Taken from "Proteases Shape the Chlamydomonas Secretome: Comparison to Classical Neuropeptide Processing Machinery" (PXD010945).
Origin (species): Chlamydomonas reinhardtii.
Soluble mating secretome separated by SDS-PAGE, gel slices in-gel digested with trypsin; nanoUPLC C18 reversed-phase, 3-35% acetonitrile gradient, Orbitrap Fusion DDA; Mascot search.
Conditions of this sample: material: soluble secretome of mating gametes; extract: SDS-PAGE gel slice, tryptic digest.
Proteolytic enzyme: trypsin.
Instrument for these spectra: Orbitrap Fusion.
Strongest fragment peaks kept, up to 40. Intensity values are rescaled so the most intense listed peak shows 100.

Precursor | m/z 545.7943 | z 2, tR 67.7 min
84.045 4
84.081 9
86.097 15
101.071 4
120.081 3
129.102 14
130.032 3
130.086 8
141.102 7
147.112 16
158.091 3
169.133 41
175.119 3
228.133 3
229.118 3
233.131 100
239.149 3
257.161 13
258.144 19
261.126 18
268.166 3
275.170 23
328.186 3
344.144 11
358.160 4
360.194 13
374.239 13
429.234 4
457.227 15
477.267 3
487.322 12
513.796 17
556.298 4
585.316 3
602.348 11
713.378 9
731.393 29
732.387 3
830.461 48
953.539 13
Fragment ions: 233.13 a2 | 830.46 y7 | 731.39 y6 | 275.17 y2 | 258.14 y2-NH3 | 261.13 b2 | 513.80 precursor-CH4SO 2+ | 147.11 y1 | 457.23 int IVED | 86.10 imm(L/I) | 129.10 y1-H2O | 360.19 b3 | 374.24 y3 | 257.16 y2-H2O | 487.32 y4 | 602.35 y5 | 344.14 int VED | 713.38 y6-H2O | 84.08 imm(K-NH3) | 130.09 y1-NH3 | 101.07 imm(Q) | 84.05 imm(E-H2O) | 358.16 int EDL | 328.19 int DLV | 585.32 y5-NH3 | 229.12 int VE | 228.13 int VQ
Match: M[+15.9949]IVEDLVQK, almost certain, 99%
Precursor error: +0.0 ppm
Share of listed intensity explained: 82%
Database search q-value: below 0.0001
Source protein: Prefoldin subunit 3 (CHLRE_06g261650v5, A8HXD3)
Position in protein: 56-64
Taxon: Chlamydomonas reinhardtii